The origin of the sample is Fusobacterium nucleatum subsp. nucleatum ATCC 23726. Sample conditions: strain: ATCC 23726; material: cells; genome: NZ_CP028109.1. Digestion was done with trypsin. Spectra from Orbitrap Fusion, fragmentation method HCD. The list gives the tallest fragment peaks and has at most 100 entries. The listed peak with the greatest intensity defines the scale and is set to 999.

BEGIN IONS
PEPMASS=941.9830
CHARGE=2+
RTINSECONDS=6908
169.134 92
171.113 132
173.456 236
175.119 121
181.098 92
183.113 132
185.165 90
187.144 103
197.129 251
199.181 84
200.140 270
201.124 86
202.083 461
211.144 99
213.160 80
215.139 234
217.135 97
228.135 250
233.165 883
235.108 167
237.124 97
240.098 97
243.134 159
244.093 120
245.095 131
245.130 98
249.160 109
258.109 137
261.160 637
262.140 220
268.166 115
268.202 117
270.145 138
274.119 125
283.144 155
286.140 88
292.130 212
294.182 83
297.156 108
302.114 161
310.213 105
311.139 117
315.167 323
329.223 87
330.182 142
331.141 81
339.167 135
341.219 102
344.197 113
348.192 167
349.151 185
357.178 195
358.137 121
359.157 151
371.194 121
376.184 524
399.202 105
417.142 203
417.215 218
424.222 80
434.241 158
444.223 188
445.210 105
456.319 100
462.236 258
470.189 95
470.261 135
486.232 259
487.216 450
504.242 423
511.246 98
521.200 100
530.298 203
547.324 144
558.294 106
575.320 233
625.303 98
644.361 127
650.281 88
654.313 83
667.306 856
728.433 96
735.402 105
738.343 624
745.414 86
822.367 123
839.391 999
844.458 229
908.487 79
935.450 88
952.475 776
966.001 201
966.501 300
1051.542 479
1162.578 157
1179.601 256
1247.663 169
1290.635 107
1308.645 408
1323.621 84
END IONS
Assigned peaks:
* 262.140 = y2 +DK
* 376.184 = y3 +N
* 504.242 = y4 +Q
* 667.306 = y5 +Y
* 738.343 = y6 +A
* 839.391 = y7 +T
* 952.475 = y8 +I
* 1051.542 = y9 +V
* 1179.601 = y10 +Q
* 1308.645 = y11 +E
* 261.160 = b2 +LF
* 348.192 = b3 +S
* 462.236 = b4 +N
* 575.320 = b5 +I
* 359.157 = y3-NH3
* 486.232 = y4-H2O
* 487.216 = y4-NH3
* 650.281 = y5-NH3
* 822.367 = y7-NH3
* 935.450 = y8-NH3
* 1162.578 = y10-NH3
* 1290.635 = y11-H2O
* 330.182 = b3-H2O
* 444.223 = b4-H2O
* 445.210 = b4-NH3
* 558.294 = b5-NH3
* 233.165 = a2
* 434.241 = a4
* 547.324 = a5
* 185.165 = int(VI-CO)
* 187.144 = int(IT-CO)
* 197.129 = int(IT-H2O)
* 200.140 = int(NI-CO)
* 202.083 = int(SN)
* 213.160 = int(VI)
* 215.139 = int(IT)
* 228.135 = int(NI)
* 235.108 = int(FS)
* 240.098 = int(EQ-H2O)
* 243.134 = int(IE)
* 258.109 = int(EQ)
* 292.130 = int(YQ)
* 297.156 = int(SNI-H2O)
* 315.167 = int(SNI)
* 331.141 = int(FSN-H2O)
* 339.167 = int(NIE-H2O)
* 341.219 = int(QVI)
* 349.151 = int(FSN)
* 357.178 = int(NIE)
* 358.137 = int(QND)
* 371.194 = int(IEQ)
* 470.261 = int(IEQV)
* 521.200 = int(YQND)
Leading candidate: LFSNIEQVITAYQNDK
Confidence: tentative, 50%
Other contenders: IFSNIEQVITAYQNDK [tentative, 50%]
These differ only by I and L, which have the same mass.